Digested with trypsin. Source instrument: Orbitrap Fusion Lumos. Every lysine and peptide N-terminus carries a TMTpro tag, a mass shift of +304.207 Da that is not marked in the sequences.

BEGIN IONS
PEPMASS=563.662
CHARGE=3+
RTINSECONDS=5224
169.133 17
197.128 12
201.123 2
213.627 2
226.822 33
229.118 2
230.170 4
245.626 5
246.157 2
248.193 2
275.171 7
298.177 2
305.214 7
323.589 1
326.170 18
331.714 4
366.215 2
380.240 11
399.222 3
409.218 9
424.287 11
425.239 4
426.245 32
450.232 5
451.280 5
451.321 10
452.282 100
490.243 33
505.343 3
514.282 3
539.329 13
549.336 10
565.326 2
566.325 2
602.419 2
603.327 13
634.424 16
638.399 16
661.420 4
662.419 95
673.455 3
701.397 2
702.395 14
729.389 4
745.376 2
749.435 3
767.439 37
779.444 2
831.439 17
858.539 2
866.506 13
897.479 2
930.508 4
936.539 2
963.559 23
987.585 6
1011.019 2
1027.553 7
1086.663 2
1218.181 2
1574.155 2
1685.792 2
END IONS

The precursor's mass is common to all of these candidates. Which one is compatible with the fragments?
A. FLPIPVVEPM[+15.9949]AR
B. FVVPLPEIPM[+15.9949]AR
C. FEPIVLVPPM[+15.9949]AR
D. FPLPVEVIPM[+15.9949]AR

D: FPLPVEVIPM[+15.9949]AR. The b and y ion matches total 8 for A, 6 for B, 4 for C and 14 for D.

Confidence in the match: firm, 99%
Ions assigned: 246.157 -> y2 | 490.243 -> y4 | 245.626 -> y4++ | 603.327 -> y5 | 702.395 -> y6 | 831.439 -> y7 | 930.508 -> y8 | 1027.553 -> y9 | 514.282 -> y9++ | 452.282 -> b1 | 549.336 -> b2 | 662.419 -> b3 | 858.539 -> b5 | 987.585 -> b6 | 426.245 -> y4-CH4SO | 213.627 -> y4-CH4SO++ | 539.329 -> y5-CH4SO | 638.399 -> y6-CH4SO | 767.439 -> y7-CH4SO | 866.506 -> y8-CH4SO | 963.559 -> y9-CH4SO | 424.287 -> a1 | 634.424 -> a3 | 169.133 -> int. PV-CO | 197.128 -> int. PV | 201.123 -> int. VE-CO | 229.118 -> int. VE | 326.170 -> int. PVE | 425.239 -> int. PVEV | 305.214 -> cleaved tag